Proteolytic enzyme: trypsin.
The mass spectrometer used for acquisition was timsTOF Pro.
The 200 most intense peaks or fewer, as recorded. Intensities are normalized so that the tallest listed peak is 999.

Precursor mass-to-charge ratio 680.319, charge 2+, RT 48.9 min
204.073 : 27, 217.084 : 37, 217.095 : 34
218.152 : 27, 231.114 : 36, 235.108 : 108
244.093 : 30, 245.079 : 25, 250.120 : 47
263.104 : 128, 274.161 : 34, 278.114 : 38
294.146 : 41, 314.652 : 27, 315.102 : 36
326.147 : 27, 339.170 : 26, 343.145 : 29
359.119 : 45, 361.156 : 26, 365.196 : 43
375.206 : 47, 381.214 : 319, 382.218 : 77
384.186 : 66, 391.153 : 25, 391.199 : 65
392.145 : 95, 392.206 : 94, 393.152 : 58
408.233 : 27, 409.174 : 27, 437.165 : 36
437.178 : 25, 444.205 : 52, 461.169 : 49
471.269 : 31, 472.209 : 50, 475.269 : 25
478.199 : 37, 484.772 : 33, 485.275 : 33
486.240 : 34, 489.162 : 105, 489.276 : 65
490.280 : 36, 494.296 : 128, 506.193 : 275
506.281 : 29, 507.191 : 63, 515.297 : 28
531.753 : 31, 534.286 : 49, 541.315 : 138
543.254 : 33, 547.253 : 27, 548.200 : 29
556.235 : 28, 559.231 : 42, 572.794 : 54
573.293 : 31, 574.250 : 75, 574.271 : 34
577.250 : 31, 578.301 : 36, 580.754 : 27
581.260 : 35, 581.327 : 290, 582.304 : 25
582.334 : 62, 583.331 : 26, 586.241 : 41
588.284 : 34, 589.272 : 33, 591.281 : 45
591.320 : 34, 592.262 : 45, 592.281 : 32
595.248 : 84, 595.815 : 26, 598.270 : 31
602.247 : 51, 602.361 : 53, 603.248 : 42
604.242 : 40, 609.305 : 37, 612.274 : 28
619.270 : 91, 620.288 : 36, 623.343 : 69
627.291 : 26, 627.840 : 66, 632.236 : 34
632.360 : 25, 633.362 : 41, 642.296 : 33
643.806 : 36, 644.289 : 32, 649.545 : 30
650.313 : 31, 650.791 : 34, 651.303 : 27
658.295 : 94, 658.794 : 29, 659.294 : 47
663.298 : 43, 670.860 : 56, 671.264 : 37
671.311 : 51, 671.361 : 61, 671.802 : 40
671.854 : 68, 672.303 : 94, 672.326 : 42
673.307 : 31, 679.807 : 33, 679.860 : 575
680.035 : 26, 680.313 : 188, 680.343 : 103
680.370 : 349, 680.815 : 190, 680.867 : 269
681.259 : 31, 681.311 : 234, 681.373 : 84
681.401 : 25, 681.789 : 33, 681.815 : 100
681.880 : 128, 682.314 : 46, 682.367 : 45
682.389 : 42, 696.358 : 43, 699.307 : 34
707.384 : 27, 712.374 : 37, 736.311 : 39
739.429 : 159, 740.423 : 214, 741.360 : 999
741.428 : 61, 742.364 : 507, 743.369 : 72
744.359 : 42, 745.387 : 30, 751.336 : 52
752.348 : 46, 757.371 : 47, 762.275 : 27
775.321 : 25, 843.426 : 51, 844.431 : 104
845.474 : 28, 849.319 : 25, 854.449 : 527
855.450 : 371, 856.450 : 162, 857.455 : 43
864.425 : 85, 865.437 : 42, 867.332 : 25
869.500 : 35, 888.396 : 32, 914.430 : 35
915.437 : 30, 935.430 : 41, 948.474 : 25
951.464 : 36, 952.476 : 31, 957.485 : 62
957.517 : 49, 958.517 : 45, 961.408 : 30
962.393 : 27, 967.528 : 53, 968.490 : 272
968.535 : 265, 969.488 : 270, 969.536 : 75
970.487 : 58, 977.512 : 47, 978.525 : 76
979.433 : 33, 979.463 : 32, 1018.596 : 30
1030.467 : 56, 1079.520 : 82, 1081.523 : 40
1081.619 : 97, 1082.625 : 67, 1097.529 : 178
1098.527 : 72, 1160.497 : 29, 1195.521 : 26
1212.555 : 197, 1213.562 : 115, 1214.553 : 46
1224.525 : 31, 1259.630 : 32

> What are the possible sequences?
1) FDENIC(cam)SIYAK 0.99

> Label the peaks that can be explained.
y2: 218.152
a2: 235.108
internal-EN: 244.093
internal-DE: 245.079
b2: 263.104
internal-IC(cam)S-H2O: 343.145
internal-DEN: 359.119
internal-IC(cam)S: 361.156
y3: 381.214
y3 isotope: 382.218
b3: 392.145
b4-NH3: 489.162
y4: 494.296
b4: 506.193
b4 isotope: 507.191
y5: 581.327
y5 isotope: 582.334
a5: 591.281
a5 isotope: 592.281
y10-NH3^2+: 598.270
b5-NH3: 602.247
b5: 619.270
precursor-H2O^2+: 671.311
precursor-NH3^2+: 671.802
precursor^2+: 680.313
precursor^2+ isotope: 680.815
precursor^2+ 2nd isotope: 681.311
y6: 741.360
y6 isotope: 742.364
y6 2nd isotope: 743.369
b6-NH3: 762.275
b7-NH3: 849.319
y7: 854.449
y7 isotope: 855.450
y7 2nd isotope: 856.450
y7 3rd isotope: 857.455
y8-NH3: 951.464
y8-NH3 isotope: 952.476
b8-H2O: 961.408
b8-NH3: 962.393
y8: 968.490
y8 isotope: 969.488
y8 2nd isotope: 970.487
b8: 979.433
y9-H2O: 1079.520
y9: 1097.529
y9 isotope: 1098.527
b10-H2O: 1195.521
y10: 1212.555
y10 isotope: 1213.562

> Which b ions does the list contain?
b2, b3, b4, b5 and b8.

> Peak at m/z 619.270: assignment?
m/z 619.270 is due to b5, that is, the first 5 residues (FDENI), charge 1+.

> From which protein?
SGNH hydrolase-type esterase domain-containing protein (XAT740_LOCUS24931, A0A814Y7H4, Adineta ricciae), residues 202 to 212; the same sequence is also encoded elsewhere (other genes: 1).

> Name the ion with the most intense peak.
The peak at m/z 741.360 belongs to y6, i.e. the last 6 residues (CSIYAK), charge 1+.